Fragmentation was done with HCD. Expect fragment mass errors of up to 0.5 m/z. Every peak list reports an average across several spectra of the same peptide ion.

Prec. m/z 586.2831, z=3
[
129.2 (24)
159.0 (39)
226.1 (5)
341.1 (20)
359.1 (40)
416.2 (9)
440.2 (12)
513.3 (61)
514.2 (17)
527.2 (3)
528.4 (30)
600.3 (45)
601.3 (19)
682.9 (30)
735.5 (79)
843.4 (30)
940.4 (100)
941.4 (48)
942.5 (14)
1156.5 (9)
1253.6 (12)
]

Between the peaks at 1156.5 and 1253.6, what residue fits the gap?
Gap 97.1: proline (P), residue mass 97.1.

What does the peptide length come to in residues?
17 residues long.

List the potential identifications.
1) ASESEPTDPDKSPLAGR (confidence 99%)

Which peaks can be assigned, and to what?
{"y9": 940.4, "y14^2+": 735.5, "y5": 513.3, "y9 iso1": 941.4, "y6": 600.3, "b2": 159.0, "y13-18^2+": 682.9, "y8 or y16^2+": 843.4, "y10^2+": 528.4, "y5 iso1": 514.2, "y12": 1253.6, "y11": 1156.5, "y4": 416.2}

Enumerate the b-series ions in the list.
b2.

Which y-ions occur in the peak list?
y4, y5, y6, y9, y10, y11, y12 and y14.

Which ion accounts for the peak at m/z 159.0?
The peak at m/z 159.0 is b2: the first 2 residues (AS), charge 1+.